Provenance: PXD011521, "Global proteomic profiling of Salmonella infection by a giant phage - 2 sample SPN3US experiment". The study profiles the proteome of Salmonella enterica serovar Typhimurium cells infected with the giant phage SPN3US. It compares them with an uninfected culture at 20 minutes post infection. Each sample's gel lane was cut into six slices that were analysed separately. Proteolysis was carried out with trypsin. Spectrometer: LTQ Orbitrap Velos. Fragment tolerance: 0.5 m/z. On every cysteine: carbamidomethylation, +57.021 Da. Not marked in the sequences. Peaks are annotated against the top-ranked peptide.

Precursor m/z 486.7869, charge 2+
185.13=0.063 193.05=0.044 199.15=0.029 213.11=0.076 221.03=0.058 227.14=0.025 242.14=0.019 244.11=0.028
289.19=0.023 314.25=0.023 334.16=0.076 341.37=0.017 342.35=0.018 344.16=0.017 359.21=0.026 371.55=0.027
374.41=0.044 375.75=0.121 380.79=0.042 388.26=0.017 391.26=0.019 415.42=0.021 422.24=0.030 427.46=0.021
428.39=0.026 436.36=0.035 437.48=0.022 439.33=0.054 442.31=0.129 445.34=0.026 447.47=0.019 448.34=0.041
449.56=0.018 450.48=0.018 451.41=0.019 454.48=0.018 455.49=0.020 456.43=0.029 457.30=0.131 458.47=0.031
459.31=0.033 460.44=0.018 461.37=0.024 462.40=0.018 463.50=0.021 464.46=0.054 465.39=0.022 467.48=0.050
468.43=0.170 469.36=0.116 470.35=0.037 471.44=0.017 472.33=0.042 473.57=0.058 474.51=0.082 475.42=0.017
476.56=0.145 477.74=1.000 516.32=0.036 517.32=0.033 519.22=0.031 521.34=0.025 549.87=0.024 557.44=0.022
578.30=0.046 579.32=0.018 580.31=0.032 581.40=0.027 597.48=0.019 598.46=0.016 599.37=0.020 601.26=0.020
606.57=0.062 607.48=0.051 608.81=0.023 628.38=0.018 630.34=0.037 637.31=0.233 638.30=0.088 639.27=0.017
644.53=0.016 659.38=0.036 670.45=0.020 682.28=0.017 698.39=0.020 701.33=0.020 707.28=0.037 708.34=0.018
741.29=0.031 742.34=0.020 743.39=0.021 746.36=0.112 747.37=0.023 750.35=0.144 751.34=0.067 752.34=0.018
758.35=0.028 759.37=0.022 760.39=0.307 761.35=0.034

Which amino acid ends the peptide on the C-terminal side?
Lysine [K].

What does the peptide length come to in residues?
10 residues long.

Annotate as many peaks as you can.
185.13	a2
213.11	b2
314.25	b3
439.33	b4-18
445.34	y5
457.30	b4
458.47	b4+i
477.74	prec-18^2
516.32	y6
599.37	b6
659.38	y7
760.39	y8
761.35	y8+i

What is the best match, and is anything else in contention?
  VLTE[Methyl]AAVAGK, 0.90

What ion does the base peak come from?
The peak at m/z 477.74 is assigned to prec-18^2, which represents the whole peptide after loss of water.

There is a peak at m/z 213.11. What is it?
m/z 213.11 is identified as b2, representing the first 2 residues (VL), charge 1+.

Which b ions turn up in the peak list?
b2, b3, b4 and b6.

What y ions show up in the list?
y5, y6, y7 and y8.